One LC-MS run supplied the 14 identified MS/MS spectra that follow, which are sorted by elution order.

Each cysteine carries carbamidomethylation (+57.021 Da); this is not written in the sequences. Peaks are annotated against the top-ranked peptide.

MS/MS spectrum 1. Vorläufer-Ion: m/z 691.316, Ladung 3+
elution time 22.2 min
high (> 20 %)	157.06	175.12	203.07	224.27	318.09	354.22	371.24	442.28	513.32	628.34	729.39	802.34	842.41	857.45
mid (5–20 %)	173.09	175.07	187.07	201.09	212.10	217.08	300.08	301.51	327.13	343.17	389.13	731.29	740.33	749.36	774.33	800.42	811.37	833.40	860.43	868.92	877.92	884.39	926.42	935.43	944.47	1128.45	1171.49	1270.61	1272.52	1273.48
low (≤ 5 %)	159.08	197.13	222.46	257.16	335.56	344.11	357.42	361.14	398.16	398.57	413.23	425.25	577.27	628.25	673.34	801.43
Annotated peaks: 175.12 is y1 | 371.24 is y3 | 442.28 is y4 | 513.32 is y5 | 257.16 is y5²⁺ | 628.34 is y6 | 729.39 is y7 | 800.42 is y8 | 857.45 is y9 | 944.47 is y10 | 1270.61 is y14 | 749.36 is y16²⁺ | 842.41 is y18²⁺ | 877.92 is y19²⁺ | 935.43 is y20²⁺ | 203.07 is b2 | 318.09 is b3 | 389.13 is b4 | 731.29 is b7 | 802.34 is b8 | 1128.45 is b12 | 1272.52 is b14 | 354.22 is y3-NH3 | 425.25 is y4-NH3 | 833.40 is y18-H2O²⁺ | 868.92 is y19-H2O²⁺ | 926.42 is y20-H2O²⁺ | 300.08 is b3-H2O | 628.25 is b14-NH3²⁺ | 175.07 is a2 | 361.14 is a4 | 774.33 is a8 | 159.08 is internal DA-CO | 173.09 is internal AT | 187.07 is internal DA | 197.13 is internal PV | 212.10 is internal PGG | 217.08 is internal TD | 327.13 is internal PGGD | 343.17 is internal GER
Ranking:
1) SDDAGERAPGGDSGATDAAPVR (99%)
Cleavages seen: 15 of 21

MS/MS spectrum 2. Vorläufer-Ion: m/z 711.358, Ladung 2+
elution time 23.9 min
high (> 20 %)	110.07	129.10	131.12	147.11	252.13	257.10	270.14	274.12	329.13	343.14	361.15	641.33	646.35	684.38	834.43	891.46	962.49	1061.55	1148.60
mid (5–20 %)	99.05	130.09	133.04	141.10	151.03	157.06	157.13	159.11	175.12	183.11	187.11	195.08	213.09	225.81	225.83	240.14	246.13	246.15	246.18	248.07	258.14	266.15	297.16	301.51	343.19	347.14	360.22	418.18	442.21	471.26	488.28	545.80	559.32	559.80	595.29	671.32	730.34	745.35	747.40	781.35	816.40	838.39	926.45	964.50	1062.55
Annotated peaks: 147.11 is y1 | 246.18 is y2 | 360.22 is y3 | 488.28 is y4 | 559.32 is y5 | 646.35 is y6 | 747.40 is y7 | 834.43 is y8 | 891.46 is y9 | 962.49 is y10 | 1061.55 is y11 | 1148.60 is y12 | 274.12 is b2 | 361.15 is b3 | 129.10 is y1-H2O | 130.09 is y1-NH3 | 471.26 is y4-NH3 | 343.14 is b3-H2O | 442.21 is b4-H2O | 246.13 is a2 | 159.11 is internal SV-CO | 187.11 is internal SV | 240.14 is internal SVA-H2O | 248.07 is internal CS | 258.14 is internal SVA | 329.13 is internal CSV-H2O | 347.14 is internal CSV | 418.18 is internal CSVA | 133.04 is imm(C(cam))
Ranking:
1) LCSVAGSTSAQNVK (99%)
Cleavages seen: 12 of 13

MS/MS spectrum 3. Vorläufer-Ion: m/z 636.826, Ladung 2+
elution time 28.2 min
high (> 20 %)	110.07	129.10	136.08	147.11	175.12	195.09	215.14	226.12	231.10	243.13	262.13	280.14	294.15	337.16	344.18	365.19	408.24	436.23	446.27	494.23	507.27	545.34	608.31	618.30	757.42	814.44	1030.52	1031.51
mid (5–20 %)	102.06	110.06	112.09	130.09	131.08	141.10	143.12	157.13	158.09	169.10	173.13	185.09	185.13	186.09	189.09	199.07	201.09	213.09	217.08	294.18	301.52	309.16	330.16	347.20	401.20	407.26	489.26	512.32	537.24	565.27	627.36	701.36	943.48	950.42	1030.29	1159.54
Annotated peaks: 175.12 is y1 | 347.20 is y3 | 446.27 is y4 | 545.34 is y5 | 757.42 is y7 | 814.44 is y8 | 943.48 is y9 | 1030.52 is y10 | 1159.54 is y11 | 243.13 is b2 | 330.16 is b3 | 158.09 is y1-NH3 | 215.14 is a2 | 102.06 is imm(E) | 112.09 is imm(R-NH3)
Ranking:
1) IESEGPDVVTAR (99%)
Cleavages seen: 9 of 11

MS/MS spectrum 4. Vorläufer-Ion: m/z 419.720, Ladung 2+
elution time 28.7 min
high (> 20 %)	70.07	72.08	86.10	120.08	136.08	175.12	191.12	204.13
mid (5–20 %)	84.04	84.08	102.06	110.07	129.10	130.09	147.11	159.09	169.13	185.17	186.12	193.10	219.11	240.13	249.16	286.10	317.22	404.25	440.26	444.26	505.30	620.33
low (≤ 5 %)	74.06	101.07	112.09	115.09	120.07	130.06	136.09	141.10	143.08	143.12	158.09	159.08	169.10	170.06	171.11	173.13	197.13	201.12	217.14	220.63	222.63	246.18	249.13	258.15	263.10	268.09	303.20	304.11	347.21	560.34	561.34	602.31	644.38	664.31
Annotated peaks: 147.11 is y1 | 204.13 is y2 | 317.22 is y3 | 404.25 is y4 | 505.30 is y5 | 620.33 is y6 | 219.11 is b2 | 129.10 is y1-H2O | 130.09 is y1-NH3 | 186.12 is y2-H2O | 602.31 is y6-H2O | 191.12 is a2 | 143.12 is internal LG-CO | 171.11 is internal LG | 173.13 is internal SL-CO | 201.12 is internal SL | 263.10 is internal FD | 286.10 is internal DTS-H2O | 304.11 is internal DTS | 74.06 is imm(T) | 84.08 is imm(K-NH3) | 86.10 is imm(L/I) | 120.08 is imm(F)
Ranking:
1) AFDTSLGK (99%)
Cleavages seen: 6 of 7

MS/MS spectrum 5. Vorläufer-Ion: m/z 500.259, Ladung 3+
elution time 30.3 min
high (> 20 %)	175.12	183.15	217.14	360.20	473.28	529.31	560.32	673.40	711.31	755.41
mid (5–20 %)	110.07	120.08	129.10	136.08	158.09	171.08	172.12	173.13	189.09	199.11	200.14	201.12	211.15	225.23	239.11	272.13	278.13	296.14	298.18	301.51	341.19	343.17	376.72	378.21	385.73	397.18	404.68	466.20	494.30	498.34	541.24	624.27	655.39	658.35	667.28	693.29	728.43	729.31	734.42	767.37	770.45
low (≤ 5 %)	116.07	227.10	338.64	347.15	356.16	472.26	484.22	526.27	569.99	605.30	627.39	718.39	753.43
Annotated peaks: 175.12 is y1 | 360.20 is y3 | 473.28 is y4 | 560.32 is y5 | 673.40 is y6 | 770.45 is y7 | 385.73 is y7²⁺ | 296.14 is b3 | 397.18 is b4 | 484.22 is b5 | 541.24 is b6 | 729.31 is b8 | 158.09 is y1-NH3 | 272.13 is y2-NH3 | 343.17 is y3-NH3 | 655.39 is y6-H2O | 753.43 is y7-NH3 | 376.72 is y7-H2O²⁺ | 278.13 is b3-H2O | 466.20 is b5-H2O | 624.27 is b7-H2O | 711.31 is b8-H2O | 356.16 is b8-H2O²⁺ | 404.68 is b9-H2O²⁺ | 171.08 is internal TS-H2O | 173.13 is internal LS-CO | 183.15 is internal PL-CO | 189.09 is internal TS | 201.12 is internal LS | 211.15 is internal PL | 239.11 is internal HT | 298.18 is internal SPL | 347.15 is internal TSGT | 110.07 is imm(H)
Ranking:
1) SAHTSGTSPLSLANR (99%)
Cleavages seen: 10 of 14; From protein: Phenylalanine--tRNA ligase alpha subunit (pheS, A0ABY6I2P5)

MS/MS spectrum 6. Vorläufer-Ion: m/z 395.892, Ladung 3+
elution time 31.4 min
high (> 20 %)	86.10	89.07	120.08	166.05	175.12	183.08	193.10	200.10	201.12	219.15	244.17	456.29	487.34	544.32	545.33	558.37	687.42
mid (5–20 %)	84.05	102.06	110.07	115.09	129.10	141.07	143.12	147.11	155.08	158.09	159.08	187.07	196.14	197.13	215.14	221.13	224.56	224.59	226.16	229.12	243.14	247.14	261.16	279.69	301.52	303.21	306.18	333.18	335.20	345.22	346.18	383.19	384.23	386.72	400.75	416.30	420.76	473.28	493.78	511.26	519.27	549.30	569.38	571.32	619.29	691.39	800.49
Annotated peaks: 175.12 is y1 | 303.21 is y2 | 416.30 is y3 | 487.34 is y4 | 244.17 is y4²⁺ | 558.37 is y5 | 279.69 is y5²⁺ | 687.42 is y6 | 800.49 is y7 | 400.75 is y7²⁺ | 493.78 is y9²⁺ | 200.10 is b2 | 158.09 is y1-NH3 | 335.20 is y6-H2O²⁺ | 549.30 is y10-NH3²⁺ | 183.08 is b2-NH3 | 84.05 is imm(E-H2O) | 86.10 is imm(L/I) | 102.06 is imm(E)
Ranking:
1) AQADLEAALKR (99%)
Cleavages seen: 8 of 10; From protein: UPF0182 protein OGH68_24340 (OGH68_24340, A0ABY6II32)

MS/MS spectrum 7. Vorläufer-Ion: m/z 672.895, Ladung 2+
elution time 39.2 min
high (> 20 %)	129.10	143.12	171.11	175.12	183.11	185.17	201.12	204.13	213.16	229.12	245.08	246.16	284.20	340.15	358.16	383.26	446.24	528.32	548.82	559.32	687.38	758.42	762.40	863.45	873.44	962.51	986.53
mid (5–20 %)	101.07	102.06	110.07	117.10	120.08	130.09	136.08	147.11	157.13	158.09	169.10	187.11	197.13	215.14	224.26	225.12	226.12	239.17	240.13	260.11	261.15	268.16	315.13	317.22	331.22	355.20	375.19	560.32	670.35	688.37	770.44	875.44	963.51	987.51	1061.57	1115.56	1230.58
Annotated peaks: 147.11 is y1 | 204.13 is y2 | 317.22 is y3 | 762.40 is y8 | 863.45 is y9 | 962.51 is y10 | 1061.57 is y11 | 171.11 is b2 | 284.20 is b3 | 383.26 is b4 | 129.10 is y1-H2O | 130.09 is y1-NH3 | 187.11 is y2-NH3 | 687.38 is y7-H2O | 143.12 is a2 | 102.06 is imm(E)
Ranking:
1) AVIVVTGTGTEIGK (99%)
Cleavages seen: 8 of 13; From protein: ATP-dependent dethiobiotin synthetase BioD (bioD, A0ABY6I3I5)

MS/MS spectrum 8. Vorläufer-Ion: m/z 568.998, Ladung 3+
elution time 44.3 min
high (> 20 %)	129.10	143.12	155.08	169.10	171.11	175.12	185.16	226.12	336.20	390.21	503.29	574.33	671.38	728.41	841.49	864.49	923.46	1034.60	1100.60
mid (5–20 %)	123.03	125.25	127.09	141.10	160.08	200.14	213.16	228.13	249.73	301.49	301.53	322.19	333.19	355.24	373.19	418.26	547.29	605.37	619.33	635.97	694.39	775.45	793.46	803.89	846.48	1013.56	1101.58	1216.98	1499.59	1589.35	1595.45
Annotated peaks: 175.12 is y1 | 333.19 is y3 | 390.21 is y4 | 503.29 is y5 | 574.33 is y6 | 671.38 is y7 | 336.20 is y7²⁺ | 728.41 is y8 | 841.49 is y9 | 1013.56 is y11 | 1100.60 is y12 | 619.33 is y13²⁺ | 171.11 is b2 | 355.24 is b4 | 605.37 is b6 | 793.46 is b8 | 864.49 is b9 | 1034.60 is b11 | 373.19 is y4-NH3 | 775.45 is b8-H2O | 846.48 is b9-H2O | 143.12 is a2 | 127.09 is internal GP-CO | 141.10 is internal PA-CO | 155.08 is internal GP | 169.10 is internal PA | 185.16 is internal VI-CO | 213.16 is internal VI | 226.12 is internal GPA | 228.13 is internal LGG | 322.19 is internal AIH
Ranking:
1) AVIAIHSTALGPALGGTR (99%)
Cleavages seen: 14 of 17; From protein: Valine dehydrogenase (OGH68_17450, A0ABY6IAU2)

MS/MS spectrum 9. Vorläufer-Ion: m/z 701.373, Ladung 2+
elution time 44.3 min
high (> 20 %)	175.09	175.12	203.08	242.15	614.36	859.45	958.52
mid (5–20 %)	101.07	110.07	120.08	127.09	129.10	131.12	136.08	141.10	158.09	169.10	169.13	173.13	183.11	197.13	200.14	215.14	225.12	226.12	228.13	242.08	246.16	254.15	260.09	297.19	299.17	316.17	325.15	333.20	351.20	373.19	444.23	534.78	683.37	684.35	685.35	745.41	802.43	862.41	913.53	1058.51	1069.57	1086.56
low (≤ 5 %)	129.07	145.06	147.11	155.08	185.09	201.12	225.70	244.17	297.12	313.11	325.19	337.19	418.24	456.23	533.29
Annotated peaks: 175.12 is y1 | 246.16 is y2 | 418.24 is y4 | 614.36 is y6 | 745.41 is y7 | 802.43 is y8 | 859.45 is y9 | 958.52 is y10 | 1086.56 is y11 | 203.08 is b2 | 316.17 is b3 | 444.23 is b4 | 158.09 is y1-NH3 | 534.78 is y11-H2O²⁺ | 175.09 is a2 | 169.13 is internal PV-CO | 197.13 is internal PV | 200.14 is internal QV-CO | 228.13 is internal QV | 242.15 is internal IQ | 373.19 is internal MIQ | 101.07 is imm(Q)
Ranking:
1) AMIQVGGMPVATAR (99%)
Cleavages seen: 10 of 13

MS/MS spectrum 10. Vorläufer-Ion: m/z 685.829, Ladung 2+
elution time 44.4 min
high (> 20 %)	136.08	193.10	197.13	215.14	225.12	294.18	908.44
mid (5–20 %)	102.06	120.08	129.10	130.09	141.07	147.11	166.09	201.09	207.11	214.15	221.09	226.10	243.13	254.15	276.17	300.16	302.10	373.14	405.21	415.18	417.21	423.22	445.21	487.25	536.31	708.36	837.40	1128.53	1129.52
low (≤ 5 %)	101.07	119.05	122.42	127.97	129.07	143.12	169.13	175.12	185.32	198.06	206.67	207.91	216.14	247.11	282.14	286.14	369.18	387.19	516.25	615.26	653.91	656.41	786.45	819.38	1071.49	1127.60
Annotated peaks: 147.11 is y1 | 294.18 is y2 | 423.22 is y3 | 536.31 is y4 | 708.36 is y6 | 837.40 is y7 | 908.44 is y8 | 1071.49 is y9 | 1128.53 is y10 | 243.13 is b2 | 300.16 is b3 | 129.10 is y1-H2O | 130.09 is y1-NH3 | 276.17 is y2-H2O | 405.21 is y3-H2O | 819.38 is y7-H2O | 225.12 is b2-H2O | 282.14 is b3-H2O | 445.21 is b4-H2O | 516.25 is b5-H2O | 102.06 is a1 | 215.14 is a2 | 193.10 is internal GY-CO | 201.09 is internal AE | 221.09 is internal GY | 286.14 is internal GDI | 302.10 is internal EGD | 373.14 is internal AEGD | 415.18 is internal EGDI | 120.08 is imm(F) | 136.08 is imm(Y) | 216.14 is a2 M+1
Ranking:
1) ELGYAEGDIEFK (99%)
Cleavages seen: 9 of 11

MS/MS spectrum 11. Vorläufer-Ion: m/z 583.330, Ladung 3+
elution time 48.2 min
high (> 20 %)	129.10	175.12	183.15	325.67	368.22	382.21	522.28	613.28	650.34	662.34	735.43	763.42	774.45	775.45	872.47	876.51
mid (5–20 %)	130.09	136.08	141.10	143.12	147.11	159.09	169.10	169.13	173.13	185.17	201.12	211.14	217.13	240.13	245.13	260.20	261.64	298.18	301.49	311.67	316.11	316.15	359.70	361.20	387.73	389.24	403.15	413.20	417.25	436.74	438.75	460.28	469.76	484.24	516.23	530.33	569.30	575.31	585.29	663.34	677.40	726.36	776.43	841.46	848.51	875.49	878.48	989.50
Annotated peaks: 147.11 is y1 | 260.20 is y2 | 389.24 is y3 | 460.28 is y4 | 575.31 is y5 | 662.34 is y6 | 872.47 is y8 | 436.74 is y8²⁺ | 522.28 is b4 | 261.64 is b4²⁺ | 650.34 is b5 | 325.67 is b5²⁺ | 763.42 is b6 | 382.21 is b6²⁺ | 876.51 is b7 | 438.75 is b7²⁺ | 129.10 is y1-H2O | 130.09 is y1-NH3 | 735.43 is a6 | 848.51 is a7 | 173.13 is internal LS-CO | 183.15 is internal LP-CO | 201.12 is internal LS | 211.14 is internal LP | 298.18 is internal PLS | 316.11 is internal DAE | 316.15 is internal LSD | 403.15 is internal SDAE | 413.20 is internal PLSD | 484.24 is internal PLSDA | 613.28 is internal PLSDAE
Ranking:
1) HRLDQLLPLSDAEIK (99%)
Cleavages seen: 10 of 14
Further peaks fit a co-eluting peptide: EKGVTGQAVTPFLLER [z=3] - 175.12 is y1 | 417.25 is y3 | 530.33 is y4 | 677.40 is y5 | 774.45 is y6

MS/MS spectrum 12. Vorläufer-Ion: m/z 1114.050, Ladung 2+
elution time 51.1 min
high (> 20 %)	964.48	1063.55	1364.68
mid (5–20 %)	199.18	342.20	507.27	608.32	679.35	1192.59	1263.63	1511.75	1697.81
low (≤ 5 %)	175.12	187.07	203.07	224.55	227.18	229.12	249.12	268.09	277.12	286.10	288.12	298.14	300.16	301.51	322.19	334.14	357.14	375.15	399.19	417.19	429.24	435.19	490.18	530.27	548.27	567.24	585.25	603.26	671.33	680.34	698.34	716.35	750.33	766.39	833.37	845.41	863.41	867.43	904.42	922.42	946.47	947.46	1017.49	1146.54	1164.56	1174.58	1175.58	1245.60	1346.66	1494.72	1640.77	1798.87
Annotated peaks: 175.12 is y1 | 322.19 is y2 | 507.27 is y4 | 608.32 is y5 | 679.35 is y6 | 766.39 is y7 | 867.43 is y8 | 964.48 is y9 | 1063.55 is y10 | 1192.59 is y11 | 1364.68 is y13 | 1511.75 is y14 | 1640.77 is y15 | 1697.81 is y16 | 1798.87 is y17 | 227.18 is b2 | 342.20 is b3 | 429.24 is b4 | 530.27 is b5 | 716.35 is b7 | 863.41 is b8 | 947.46 is y9-NH3 | 1174.58 is y11-H2O | 1175.58 is y11-NH3 | 1346.66 is y13-H2O | 1494.72 is y14-NH3 | 698.34 is b7-H2O | 845.41 is b8-H2O | 1017.49 is b10-H2O | 1146.54 is b11-H2O | 1245.60 is b12-H2O | 199.18 is a2 | 187.07 is internal GE | 203.07 is internal DS | 229.12 is internal LD | 249.12 is internal FT | 277.12 is internal EF | 288.12 is internal TGE | 300.16 is internal AEV | 334.14 is internal GEF | 375.15 is internal STGE | 435.19 is internal TGEF
Ranking:
1) LLDSTGEFTAEVPTSATGQFR (99%)
Cleavages seen: 17 of 20; From protein: DUF1416 domain-containing protein (OGH68_16880, A0ABY6I7M4)

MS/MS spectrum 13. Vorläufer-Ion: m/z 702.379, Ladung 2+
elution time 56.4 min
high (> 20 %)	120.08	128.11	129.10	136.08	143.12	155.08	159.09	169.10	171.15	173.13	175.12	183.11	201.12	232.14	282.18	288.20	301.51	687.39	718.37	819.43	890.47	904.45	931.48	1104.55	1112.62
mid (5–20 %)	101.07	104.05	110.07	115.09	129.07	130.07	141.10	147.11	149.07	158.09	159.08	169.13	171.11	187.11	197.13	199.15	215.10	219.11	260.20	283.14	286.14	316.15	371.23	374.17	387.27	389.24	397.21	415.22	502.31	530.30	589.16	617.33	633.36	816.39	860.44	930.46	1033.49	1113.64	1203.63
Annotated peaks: 147.11 is y1 | 260.20 is y2 | 389.24 is y3 | 633.36 is y5 | 819.43 is y7 | 890.47 is y8 | 1104.55 is y10 | 1203.63 is y11 | 201.12 is b2 | 415.22 is b4 | 129.10 is y1-H2O | 371.23 is y3-H2O | 183.11 is b2-H2O | 282.18 is b3-H2O | 397.21 is b4-H2O | 173.13 is a2 | 286.14 is internal DVA | 316.15 is internal TVD | 374.17 is internal EML | 104.05 is imm(M)
Ranking:
1) VTVDVAGEMLELK (99%)
Cleavages seen: 9 of 12; From protein: histidine kinase (OGH68_27195, A0ABY6IFS0)
Further peaks fit a co-eluting peptide: ADWEWTDDVLR [z=2] - 175.12 is y1 | 288.20 is y2 | 387.27 is y3 | 617.33 is y5 | 718.37 is y6 | 904.45 is y7 | 1033.49 is y8

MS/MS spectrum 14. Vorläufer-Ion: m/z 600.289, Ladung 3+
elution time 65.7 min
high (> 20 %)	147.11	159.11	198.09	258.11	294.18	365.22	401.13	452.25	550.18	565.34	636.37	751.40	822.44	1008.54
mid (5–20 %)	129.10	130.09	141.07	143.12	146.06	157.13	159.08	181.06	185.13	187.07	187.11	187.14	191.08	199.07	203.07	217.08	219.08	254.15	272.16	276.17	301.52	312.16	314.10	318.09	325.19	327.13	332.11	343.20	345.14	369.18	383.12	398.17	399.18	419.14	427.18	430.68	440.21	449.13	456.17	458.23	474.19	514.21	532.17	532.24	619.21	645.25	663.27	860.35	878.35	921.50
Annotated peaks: 147.11 is y1 | 294.18 is y2 | 365.22 is y3 | 452.25 is y4 | 565.34 is y5 | 636.37 is y6 | 751.40 is y7 | 822.44 is y8 | 921.50 is y9 | 1008.54 is y10 | 219.08 is b2 | 449.13 is b4 | 550.18 is b5 | 663.27 is b6 | 878.35 is b8 | 129.10 is y1-H2O | 130.09 is y1-NH3 | 276.17 is y2-H2O | 532.17 is b5-H2O | 645.25 is b6-H2O | 860.35 is b8-H2O | 191.08 is a2 | 141.07 is internal SA-H2O | 157.13 is internal AI-CO | 159.08 is internal SA | 159.11 is internal SV-CO | 185.13 is internal AI | 187.07 is internal AD | 187.11 is internal SV | 199.07 is internal DT-H2O | 203.07 is internal SD | 217.08 is internal DT | 254.15 is internal AIS-H2O | 258.11 is internal ADA | 272.16 is internal AIS | 314.10 is internal DDT-H2O | 318.09 is internal SDD | 325.19 is internal TLQ-H2O | 332.11 is internal DDT | 343.20 is internal TLQ | 419.14 is internal SDDT | 458.23 is internal DTLQ
Ranking:
1) MSDDTLQSVADAISAFK (99%)
Cleavages seen: 14 of 16

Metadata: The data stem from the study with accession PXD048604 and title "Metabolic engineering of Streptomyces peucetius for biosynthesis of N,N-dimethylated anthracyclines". The sample originates from Streptomyces peucetius subsp. caesius. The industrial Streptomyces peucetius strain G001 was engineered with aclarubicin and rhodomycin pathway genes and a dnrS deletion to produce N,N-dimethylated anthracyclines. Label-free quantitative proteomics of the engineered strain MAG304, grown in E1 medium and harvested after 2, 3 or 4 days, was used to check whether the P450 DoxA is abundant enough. Proteins were proteolysed with trypsin. Measured on Q Exactive HF (HCD).